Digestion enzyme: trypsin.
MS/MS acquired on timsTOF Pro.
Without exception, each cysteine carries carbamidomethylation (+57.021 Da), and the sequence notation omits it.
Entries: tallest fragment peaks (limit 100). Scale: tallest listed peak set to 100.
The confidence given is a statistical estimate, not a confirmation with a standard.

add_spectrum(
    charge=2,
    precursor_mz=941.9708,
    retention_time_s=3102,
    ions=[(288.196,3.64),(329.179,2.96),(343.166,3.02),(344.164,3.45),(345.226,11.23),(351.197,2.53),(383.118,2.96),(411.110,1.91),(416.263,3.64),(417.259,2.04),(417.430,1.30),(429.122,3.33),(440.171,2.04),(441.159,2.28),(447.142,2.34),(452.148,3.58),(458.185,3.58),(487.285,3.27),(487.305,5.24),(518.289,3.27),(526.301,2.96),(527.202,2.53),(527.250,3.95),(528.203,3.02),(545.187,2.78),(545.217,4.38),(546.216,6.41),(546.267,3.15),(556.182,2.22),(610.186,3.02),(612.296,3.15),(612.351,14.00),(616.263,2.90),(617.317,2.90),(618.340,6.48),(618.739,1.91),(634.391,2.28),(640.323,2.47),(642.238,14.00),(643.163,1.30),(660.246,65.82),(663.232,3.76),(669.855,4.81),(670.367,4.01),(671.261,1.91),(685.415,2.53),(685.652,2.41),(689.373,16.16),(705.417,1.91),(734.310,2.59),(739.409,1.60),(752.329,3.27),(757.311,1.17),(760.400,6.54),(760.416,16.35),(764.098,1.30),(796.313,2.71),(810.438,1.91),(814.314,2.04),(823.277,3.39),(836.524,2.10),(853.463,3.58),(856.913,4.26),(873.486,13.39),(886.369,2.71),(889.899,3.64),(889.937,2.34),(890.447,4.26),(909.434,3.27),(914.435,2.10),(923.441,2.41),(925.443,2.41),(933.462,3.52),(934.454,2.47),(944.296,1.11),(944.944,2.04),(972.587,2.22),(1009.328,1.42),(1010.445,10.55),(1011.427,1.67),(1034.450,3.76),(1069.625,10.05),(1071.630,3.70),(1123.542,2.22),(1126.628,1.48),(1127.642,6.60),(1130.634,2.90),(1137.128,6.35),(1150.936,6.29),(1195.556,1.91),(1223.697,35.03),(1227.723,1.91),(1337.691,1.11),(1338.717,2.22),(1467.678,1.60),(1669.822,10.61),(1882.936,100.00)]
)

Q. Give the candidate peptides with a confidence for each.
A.
* NVEDSDPGPVLAAMAAGLR | confident

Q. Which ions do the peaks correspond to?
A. 343.166 (b3), 345.226 (y3), 416.263 (y4), 440.171 (b4-H2O), 441.159 (b4-NH3), 458.185 (b4), 487.305 (y5), 527.202 (b5-H2O), 528.203 (b5-NH3), 545.217 (b5), 612.351 (y13++), 618.340 (y6), 642.238 (b6-H2O), 660.246 (b6), 669.855 (y14++), 689.373 (y7), 757.311 (b7), 760.416 (y8), 796.313 (b8-H2O), 814.314 (b8), 873.486 (y9), 933.462 (precursor-NH3++), 1010.445 (b10), 1069.625 (y11), 1123.542 (b11), 1126.628 (y12), 1223.697 (y13), 1338.717 (y14), 1467.678 (b15), 1669.822 (y17), 1882.936 (precursor)

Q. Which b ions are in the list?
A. b3, b4, b5, b6, b7, b8, b10, b11 and b15.

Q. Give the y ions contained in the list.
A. y3, y4, y5, y6, y7, y8, y9, y11, y12, y13, y14 and y17.